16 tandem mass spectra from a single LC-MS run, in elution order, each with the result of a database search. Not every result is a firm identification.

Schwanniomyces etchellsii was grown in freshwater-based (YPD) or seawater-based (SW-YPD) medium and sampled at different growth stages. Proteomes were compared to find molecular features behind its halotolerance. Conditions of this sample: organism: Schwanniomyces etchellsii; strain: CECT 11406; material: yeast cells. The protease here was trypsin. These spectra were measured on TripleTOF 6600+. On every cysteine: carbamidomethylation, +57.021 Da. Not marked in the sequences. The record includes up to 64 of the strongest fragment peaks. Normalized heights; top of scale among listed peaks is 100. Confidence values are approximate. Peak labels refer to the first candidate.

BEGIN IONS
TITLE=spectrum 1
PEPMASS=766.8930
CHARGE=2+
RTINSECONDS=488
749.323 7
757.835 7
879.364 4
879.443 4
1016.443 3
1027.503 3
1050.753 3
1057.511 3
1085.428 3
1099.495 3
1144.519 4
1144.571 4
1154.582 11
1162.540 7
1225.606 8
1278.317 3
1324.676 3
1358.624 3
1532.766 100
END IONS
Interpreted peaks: y8 at 1057.511, y9 +P at 1154.582, y10 +A at 1225.606, y11 +V at 1324.676, prec at 1532.766
Peptide: AHVAPHVHSTWYK 90%
Neutral mass: 1531.771 Da | Residues whose order the peaks leave open: A1-H2, H6-K13

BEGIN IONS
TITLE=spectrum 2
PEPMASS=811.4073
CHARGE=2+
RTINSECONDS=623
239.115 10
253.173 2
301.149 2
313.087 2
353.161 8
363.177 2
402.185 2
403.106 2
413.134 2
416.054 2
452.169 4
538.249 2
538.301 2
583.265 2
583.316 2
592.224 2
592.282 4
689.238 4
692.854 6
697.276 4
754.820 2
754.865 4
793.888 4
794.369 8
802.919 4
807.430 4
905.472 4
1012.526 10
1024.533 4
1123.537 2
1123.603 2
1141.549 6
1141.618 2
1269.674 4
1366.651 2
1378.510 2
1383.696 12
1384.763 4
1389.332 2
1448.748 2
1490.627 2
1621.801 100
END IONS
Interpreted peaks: y8 at 1012.526, y9 +E at 1141.549, y10 +K at 1269.674, y11 +N at 1383.696, b2 +TH at 239.115, b3 +N at 353.161, y9-H2O at 1123.537, y11-NH3 at 1366.651, b5-H2O at 592.282
Peptide: THNKEYFLNQATR 90%
Neutral mass: 1620.800 Da | Residues whose order the peaks leave open: T1-H2, Y6-R13

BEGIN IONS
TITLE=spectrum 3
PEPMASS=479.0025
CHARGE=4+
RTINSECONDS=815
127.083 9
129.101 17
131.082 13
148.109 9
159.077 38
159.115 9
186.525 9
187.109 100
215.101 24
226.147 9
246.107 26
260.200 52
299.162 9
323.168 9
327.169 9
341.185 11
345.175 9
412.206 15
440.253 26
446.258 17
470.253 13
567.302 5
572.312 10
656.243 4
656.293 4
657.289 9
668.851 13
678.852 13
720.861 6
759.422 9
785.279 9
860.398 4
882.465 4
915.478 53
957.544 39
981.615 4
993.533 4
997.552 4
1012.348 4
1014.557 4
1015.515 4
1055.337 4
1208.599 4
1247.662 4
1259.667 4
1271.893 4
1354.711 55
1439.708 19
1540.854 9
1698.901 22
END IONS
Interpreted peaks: y2 +LK at 260.200, y4 +AD at 446.258, y8 at 915.478, y9 +V at 1014.557, y12 +PDK at 1354.711, y16 at 1698.901, b2 +DV at 215.101, y1-H2O at 129.101, y12-H2O(2+) at 668.851, a2 at 187.109, internal-SA-CO at 131.082, internal-SA at 159.077, internal-SAS at 246.107, internal-PDK at 341.185, internal-VSAS at 345.175, internal-VPDK at 440.253, internal-PKDEAD at 656.293
Peptide: DVSASVPDKVPKDEADLK 90%
Neutral mass: 1911.981 Da | Residues whose order the peaks leave open: D1-V2, S3-V6, P7-K9, P11-E14, A15-D16, L17-K18

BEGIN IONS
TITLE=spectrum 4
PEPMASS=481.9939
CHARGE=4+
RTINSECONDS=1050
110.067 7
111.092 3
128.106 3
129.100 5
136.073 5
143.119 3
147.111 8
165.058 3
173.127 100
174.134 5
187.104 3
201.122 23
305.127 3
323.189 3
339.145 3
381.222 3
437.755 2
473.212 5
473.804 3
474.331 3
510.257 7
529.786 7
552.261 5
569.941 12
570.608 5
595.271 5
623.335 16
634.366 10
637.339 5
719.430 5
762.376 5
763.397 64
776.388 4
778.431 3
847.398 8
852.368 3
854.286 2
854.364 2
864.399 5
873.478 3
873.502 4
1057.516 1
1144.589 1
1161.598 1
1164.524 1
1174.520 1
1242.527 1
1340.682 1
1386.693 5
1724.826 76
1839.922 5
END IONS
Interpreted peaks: y1 +K at 147.111, y4 +EAY at 510.257, y5 +I at 623.335, y7 +HL at 873.478, y9(2+) +AN at 529.786, y12 +NDV at 1386.693, y13(2+) +H at 762.376, y15 +SN at 1724.826, b2 +SL at 201.122, b11(2+) at 595.271, y1-H2O at 129.100, a2 at 173.127, imm. Y at 136.073
Peptide: SLSNHNDVANHLIEAYK 99%
Neutral mass: 1923.946 Da | Residues whose order the peaks leave open: S1-L2, S3-N4, N6-V8, A9-N10, E14-Y16

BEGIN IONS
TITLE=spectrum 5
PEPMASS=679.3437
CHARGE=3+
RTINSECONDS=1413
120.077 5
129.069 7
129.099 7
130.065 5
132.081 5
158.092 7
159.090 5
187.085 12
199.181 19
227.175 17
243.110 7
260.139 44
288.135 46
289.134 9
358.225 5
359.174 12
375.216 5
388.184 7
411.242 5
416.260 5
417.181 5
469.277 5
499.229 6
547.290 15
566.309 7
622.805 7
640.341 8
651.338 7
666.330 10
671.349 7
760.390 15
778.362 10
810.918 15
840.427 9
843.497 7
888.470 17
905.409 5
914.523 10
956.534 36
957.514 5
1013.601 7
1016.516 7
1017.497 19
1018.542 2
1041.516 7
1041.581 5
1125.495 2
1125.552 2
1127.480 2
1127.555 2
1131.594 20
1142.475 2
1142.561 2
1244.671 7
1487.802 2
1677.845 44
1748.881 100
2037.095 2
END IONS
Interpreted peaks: y4 at 547.290, y8 at 956.534, y10 +CK at 1244.671, y12(2+) +FQ at 760.390, y13(2+) +T at 810.918, y14 +G at 1677.845, y15 +A at 1748.881, b2 +TW at 288.135, b3 +A at 359.174, y1-NH3 at 158.092, b5-H2O at 499.229, a2 at 260.139, internal-CK at 289.134, imm. W at 159.090
Peptide: TWAGTFQCKPQAIFQPR 90%
Neutral mass: 2035.009 Da | Residues whose order the peaks leave open: T1-W2, F6-Q7, C8-K9, P10-I13, F14-R17

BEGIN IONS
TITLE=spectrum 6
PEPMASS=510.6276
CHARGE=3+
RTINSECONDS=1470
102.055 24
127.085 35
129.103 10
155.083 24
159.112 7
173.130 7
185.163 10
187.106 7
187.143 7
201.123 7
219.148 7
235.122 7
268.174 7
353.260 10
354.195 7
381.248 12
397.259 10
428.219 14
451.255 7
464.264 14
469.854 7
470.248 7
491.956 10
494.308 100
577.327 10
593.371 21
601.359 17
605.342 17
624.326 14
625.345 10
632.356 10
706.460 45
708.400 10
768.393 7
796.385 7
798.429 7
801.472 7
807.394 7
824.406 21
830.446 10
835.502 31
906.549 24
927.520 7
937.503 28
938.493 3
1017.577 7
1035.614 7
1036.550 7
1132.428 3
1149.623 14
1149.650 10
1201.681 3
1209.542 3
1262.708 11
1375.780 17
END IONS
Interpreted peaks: y3 +HLK at 397.259, y4 +P at 494.308, y5 +V at 593.371, y6 +L at 706.460, y7 +E at 835.502, y8 +A at 906.549, y10 +NE at 1149.623, y11 +I at 1262.708, y12 +I at 1375.780, b2 +GP at 155.083, b4 +II at 381.248, b6 +NE at 624.326, b8 +AE at 824.406, b9 +L at 937.503, b10 +V at 1036.550, y1-H2O at 129.103, y9-H2O at 1017.577, b8-NH3 at 807.394, a2 at 127.085, imm. E at 102.055
Peptide: GPIINEAELVPHLK 99%
Neutral mass: 1528.861 Da | Residues whose order the peaks leave open: G1-P2, N5-E6, H12-K14

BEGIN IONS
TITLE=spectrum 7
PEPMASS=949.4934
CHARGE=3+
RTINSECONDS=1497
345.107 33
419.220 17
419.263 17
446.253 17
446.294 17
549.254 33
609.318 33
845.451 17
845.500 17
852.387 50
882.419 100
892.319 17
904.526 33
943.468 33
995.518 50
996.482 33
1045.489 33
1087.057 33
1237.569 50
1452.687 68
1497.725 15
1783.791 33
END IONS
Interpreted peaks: y4 at 446.253, y5 +Y at 609.318, y8 +SGE at 882.419, y9 +L at 995.518, y13 at 1452.687
Peptide: KVDKPITEEQLINDDLLSGEYPTTK 60%
Neutral mass: 2845.458 Da

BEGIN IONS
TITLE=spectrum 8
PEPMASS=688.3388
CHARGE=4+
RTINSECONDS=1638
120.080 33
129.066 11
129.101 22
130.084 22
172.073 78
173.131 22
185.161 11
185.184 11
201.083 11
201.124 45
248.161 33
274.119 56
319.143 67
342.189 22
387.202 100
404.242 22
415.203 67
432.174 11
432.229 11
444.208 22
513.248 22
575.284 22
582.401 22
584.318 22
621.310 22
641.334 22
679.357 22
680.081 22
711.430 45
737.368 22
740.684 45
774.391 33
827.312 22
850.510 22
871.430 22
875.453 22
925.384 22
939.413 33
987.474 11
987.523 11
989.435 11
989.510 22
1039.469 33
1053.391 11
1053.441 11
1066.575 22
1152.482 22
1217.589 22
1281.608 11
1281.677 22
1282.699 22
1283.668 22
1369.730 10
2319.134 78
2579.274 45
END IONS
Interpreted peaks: y2 +TK at 248.161, y7 at 850.510, y9 +SE at 1066.575, y10(2+) +T at 584.318, y11 +N at 1281.677, y11(2+) at 641.334, y19(3+) at 740.684, y20 +V at 2319.134, y22 +FL at 2579.274, b2 +GN at 172.073, b3 +F at 319.143, b4 +L at 432.229, b7 +VDQ at 774.391, y1-NH3 at 130.084, y22-NH3(2+) at 1281.608, b4-NH3 at 415.203, internal-VT-CO at 173.131, internal-VT at 201.124, internal-NTSE at 432.174, imm. F at 120.080
Peptide: GNFLVDQEHDSNLNTSELFKDVTK 90%
Neutral mass: 2749.326 Da | Residues whose order the peaks leave open: G1-N2, D6-Q7, E8-L13, S16-E17, L18-V22, T23-K24

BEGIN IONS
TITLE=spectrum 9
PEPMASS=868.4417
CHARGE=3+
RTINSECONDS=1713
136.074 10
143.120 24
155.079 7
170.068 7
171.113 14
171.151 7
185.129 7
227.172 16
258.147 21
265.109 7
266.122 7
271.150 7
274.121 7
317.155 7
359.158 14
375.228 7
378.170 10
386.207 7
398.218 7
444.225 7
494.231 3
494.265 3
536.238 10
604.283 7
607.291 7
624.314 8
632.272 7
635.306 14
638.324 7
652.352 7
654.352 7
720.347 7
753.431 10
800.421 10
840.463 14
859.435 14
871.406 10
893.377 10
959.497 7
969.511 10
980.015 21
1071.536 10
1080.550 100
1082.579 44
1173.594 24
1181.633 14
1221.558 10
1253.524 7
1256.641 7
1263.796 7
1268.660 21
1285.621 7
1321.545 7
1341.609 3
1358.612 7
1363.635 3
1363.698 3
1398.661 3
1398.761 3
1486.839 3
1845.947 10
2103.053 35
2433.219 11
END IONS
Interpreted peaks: y3 +VEK at 375.228, y6 +VYY at 800.421, y16 at 1845.947, y17(2+) +L at 980.015, y19 +GS at 2103.053, y20(2+) +G at 1080.550, y21(2+) +W at 1173.594, y22 +S at 2433.219, b2 +GL at 171.113, b3 +S at 258.147, b4 +W at 444.225, y20-H2O(2+) at 1071.536, b13-NH3(2+) at 654.352, a2 at 143.120, internal-SW at 274.121, internal-EATG at 359.158, imm. Y at 136.074
Peptide: GLSWGGSLIRPEATGYGTVYYVEK 90%
Neutral mass: 2602.303 Da | Residues whose order the peaks leave open: G1-L2, G6-S7, I9-T18, V19-Y21, V22-K24

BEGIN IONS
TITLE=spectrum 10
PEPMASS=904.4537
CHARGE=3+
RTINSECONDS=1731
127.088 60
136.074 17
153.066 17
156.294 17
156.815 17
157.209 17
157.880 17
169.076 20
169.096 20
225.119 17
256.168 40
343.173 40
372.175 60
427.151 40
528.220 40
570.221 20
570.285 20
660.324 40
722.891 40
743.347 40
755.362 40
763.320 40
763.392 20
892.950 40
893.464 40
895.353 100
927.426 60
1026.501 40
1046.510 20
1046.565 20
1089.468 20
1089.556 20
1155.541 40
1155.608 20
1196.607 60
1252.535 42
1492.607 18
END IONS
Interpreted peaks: y8 at 927.426, y9 +V at 1026.501, y10(2+) +L at 570.285, y11 +G at 1196.607, b5 at 660.324, b16(2+) at 892.950
Peptide: HFVFELKSPEDVSGLVTASCLM[Oxidation]TK 60%
Neutral mass: 2710.339 Da

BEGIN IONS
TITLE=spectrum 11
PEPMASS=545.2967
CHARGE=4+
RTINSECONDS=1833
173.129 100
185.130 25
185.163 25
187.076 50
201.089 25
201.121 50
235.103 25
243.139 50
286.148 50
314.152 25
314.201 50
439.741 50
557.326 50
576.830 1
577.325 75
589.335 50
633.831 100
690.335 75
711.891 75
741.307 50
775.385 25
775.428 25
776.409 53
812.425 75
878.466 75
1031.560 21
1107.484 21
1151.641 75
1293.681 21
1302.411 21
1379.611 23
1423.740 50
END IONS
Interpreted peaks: y10 at 1151.641, y11(2+) +D at 633.831, y13(2+) +GV at 711.891, y14(2+) +E at 776.409, b2 +SL at 201.121, b15(2+) at 812.425, a2 at 173.129
Peptide: SLIEIAEGVDPEIKELGTHK 90%
Neutral mass: 2177.158 Da | Residues whose order the peaks leave open: S1-L2, I3-A6, G8-V9, P11-E15, L16-K20

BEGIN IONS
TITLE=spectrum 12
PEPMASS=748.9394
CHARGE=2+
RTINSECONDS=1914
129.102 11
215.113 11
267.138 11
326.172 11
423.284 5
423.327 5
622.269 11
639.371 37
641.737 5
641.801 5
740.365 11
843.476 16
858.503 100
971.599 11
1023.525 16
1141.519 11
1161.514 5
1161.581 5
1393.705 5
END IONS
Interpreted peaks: y7 at 858.503, y8 +L at 971.599, b6 at 639.371, y1-H2O at 129.102, internal-DPL at 326.172
Peptide: VTDPLLPPLQLYK 60%
Neutral mass: 1495.864 Da

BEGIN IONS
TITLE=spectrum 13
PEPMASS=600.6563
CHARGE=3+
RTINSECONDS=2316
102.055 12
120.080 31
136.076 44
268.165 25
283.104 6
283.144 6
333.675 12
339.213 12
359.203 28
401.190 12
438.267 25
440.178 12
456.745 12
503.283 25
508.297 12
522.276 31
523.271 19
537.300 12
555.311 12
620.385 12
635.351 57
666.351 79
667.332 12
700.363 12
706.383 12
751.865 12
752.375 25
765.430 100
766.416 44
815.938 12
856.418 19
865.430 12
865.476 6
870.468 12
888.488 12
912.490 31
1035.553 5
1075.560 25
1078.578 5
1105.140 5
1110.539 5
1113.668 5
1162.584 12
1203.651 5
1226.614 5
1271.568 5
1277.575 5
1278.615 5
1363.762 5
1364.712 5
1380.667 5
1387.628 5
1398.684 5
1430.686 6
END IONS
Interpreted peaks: y4 at 503.283, y5 +Y at 666.351, y5(2+) at 333.675, y7 +FV at 912.490, y7(2+) at 456.745, y8 +Y at 1075.560, y9 +S at 1162.584, b3 +VAP at 268.165, b5 +AV at 438.267, b9 at 888.488, b10 +F at 1035.553, b7-H2O at 620.385, b9-H2O at 870.468, internal-PAVSIS at 555.311, imm. E at 102.055, imm. F at 120.080, imm. Y at 136.076
Peptide: VAPAVSISYFVYENLK 99%
Neutral mass: 1798.947 Da | Residues whose order the peaks leave open: V1-P3, A4-V5, S6-I7, E13-K16

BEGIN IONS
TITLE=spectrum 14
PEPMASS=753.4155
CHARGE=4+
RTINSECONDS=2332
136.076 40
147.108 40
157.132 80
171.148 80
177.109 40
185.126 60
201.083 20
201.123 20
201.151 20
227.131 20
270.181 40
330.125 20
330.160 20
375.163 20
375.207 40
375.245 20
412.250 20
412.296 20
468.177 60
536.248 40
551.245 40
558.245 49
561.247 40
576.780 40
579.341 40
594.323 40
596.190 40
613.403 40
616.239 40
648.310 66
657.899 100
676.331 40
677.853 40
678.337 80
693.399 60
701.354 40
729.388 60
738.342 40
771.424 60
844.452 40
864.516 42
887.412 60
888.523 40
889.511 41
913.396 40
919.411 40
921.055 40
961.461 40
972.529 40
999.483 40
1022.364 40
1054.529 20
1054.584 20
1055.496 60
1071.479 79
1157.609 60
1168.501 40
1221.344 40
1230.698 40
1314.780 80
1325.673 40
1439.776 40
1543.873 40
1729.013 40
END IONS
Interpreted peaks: y5 at 613.403, y12 at 1314.780, y12(2+) at 657.899, y13(2+) +A at 693.399, y15 +AS at 1543.873, y17(2+) +AI at 864.516, y18(2+) +I at 921.055, b2 +AI at 185.126, b10 at 1071.479, b6-H2O at 594.323, a2 at 157.132, imm. Y at 136.076
Peptide: AILQDADENTVIAIASAPSVYAAIQKLPK 90%
Neutral mass: 3009.633 Da | Residues whose order the peaks leave open: A1-I2, L3-T10, A13-I14, A15-S16, P18-I24, Q25-K29

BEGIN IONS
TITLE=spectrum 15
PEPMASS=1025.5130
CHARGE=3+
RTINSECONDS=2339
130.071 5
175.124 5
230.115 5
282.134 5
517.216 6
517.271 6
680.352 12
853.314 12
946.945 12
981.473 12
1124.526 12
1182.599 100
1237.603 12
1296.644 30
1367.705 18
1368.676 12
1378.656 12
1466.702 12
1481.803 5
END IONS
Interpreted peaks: y6 at 680.352, y10 at 1182.599, y11 +N at 1296.644, y12 +A at 1367.705, b9 at 1124.526, b10 +L at 1237.603, b12 +QT at 1466.702, internal-QT at 230.115
Peptide: MPKEFEFQSLQTQLANPEYLISDFAK 90%
Neutral mass: 3073.517 Da | Residues whose order the peaks leave open: M1-S9, Q11-T12, Q13-L14, P17-L20, I21-K26

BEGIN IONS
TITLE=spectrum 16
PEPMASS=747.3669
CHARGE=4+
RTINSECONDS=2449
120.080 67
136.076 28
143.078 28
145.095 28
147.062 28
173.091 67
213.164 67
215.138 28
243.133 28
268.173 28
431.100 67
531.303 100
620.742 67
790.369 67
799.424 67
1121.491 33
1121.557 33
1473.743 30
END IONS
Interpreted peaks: y8 at 790.369, y14 at 1473.743, b2 +AT at 173.091, b10 at 1121.557, a2 at 145.095, imm. Y at 136.076
Peptide: ATLEPTMTYIYTQLSQLQNDGSLDGAR 60%
Neutral mass: 2985.438 Da